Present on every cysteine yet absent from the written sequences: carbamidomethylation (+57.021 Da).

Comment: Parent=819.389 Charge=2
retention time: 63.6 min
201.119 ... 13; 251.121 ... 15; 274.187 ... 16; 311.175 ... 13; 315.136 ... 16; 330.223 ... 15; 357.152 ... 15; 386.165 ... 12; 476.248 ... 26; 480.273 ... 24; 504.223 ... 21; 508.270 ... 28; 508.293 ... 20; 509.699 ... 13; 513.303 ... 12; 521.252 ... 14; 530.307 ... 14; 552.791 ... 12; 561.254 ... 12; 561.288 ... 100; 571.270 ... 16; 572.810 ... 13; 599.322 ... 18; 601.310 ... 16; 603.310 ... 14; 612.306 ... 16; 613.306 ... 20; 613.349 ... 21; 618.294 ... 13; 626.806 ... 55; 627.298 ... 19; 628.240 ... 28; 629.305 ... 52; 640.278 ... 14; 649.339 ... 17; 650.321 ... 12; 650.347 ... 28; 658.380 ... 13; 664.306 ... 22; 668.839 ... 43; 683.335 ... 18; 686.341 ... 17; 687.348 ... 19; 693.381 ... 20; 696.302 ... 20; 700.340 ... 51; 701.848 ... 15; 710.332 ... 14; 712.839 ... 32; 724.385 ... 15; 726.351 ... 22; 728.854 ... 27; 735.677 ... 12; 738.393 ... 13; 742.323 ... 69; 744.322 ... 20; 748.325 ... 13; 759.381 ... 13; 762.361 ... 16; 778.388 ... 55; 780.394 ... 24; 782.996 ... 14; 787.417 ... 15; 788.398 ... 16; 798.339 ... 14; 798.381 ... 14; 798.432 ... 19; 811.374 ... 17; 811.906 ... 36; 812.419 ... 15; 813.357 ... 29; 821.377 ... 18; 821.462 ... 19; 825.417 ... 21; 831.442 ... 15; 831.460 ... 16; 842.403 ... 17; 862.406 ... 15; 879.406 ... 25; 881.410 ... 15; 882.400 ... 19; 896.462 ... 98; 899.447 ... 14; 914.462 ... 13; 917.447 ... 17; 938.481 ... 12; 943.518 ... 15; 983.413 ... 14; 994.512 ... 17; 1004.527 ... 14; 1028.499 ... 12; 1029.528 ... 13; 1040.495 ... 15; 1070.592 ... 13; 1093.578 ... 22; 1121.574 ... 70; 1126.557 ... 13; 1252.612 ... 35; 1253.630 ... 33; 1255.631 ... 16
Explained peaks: 386.165 -> y(3), 742.323 -> y(6), 813.357 -> y(7), 629.305 -> b(6), 726.351 -> b(7), 825.417 -> b(8), 896.462 -> b(9), 1121.574 -> b(11), 561.288 -> b(11)^2+, 1252.612 -> b(12), 626.806 -> b(12)^2+, 700.340 -> b(13)^2+, 728.854 -> b(14)^2+, 628.240 -> y(5)-17, 618.294 -> b(12)-17^2+, 601.310 -> a(6), 1093.578 -> a(11), 504.223 -> int PQMF
Proposed peptide: YGLSAHPVAPQMFGY (prob. 99%)
Modifications: none
Calculated monoisotopic mass: 1636.7708 Da
Backbone bonds with an ion: 8 of 14
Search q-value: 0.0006
Protein: Sterol carrier protein 2 (SCP2, P22307)
Position in protein: 151-165
Termini: one end was not made by the enzyme

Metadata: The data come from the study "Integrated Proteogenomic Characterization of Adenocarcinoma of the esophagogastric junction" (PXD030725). The analysed material came from Homo sapiens. Experimental condition: material: esophagogastric junction tissue. enzyme=trypsin. What were the spectra measured on? autoflex.